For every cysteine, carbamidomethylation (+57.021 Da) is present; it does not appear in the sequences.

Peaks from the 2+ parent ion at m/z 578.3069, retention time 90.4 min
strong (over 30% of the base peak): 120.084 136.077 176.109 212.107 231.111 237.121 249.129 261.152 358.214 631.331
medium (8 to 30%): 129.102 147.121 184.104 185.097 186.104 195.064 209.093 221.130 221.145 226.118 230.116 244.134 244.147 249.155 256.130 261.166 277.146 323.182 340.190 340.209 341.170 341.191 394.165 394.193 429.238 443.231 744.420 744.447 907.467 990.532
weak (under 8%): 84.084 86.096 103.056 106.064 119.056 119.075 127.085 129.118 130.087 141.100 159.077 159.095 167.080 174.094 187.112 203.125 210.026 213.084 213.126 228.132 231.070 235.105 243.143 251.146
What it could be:
  FTYLTTAPNK: 0.99
Elemental formula: C54H82N12O16
Theoretical neutral mass: 1154.5972 Da
Precursor neutral mass: 1154.599 Da
Labelled peaks:
  86.10 immonium L/I
  120.08 immonium F
  129.10 y1-H2O
  130.09 y1-NH3
  136.08 immonium Y
  221.13 a2
  231.11 b2-H2O
  243.14 y2-H2O
  244.13 y2-NH3
  249.13 b2
  249.16 internal-YL-CO
  261.15 y2
  277.15 internal-YL
  340.19 y3-H2O
  341.19 y3-NH3
  358.21 y3
  394.17 b3-H2O
  429.24 y4
  631.33 y6
  744.42 y7
  907.47 y8
  990.53 y9-H2O

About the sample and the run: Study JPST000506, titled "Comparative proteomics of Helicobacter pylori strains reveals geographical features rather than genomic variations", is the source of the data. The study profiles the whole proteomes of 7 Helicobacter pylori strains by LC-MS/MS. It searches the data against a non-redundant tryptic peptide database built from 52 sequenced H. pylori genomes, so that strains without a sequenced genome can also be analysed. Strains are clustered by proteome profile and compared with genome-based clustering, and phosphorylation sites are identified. The digestion used trypsin.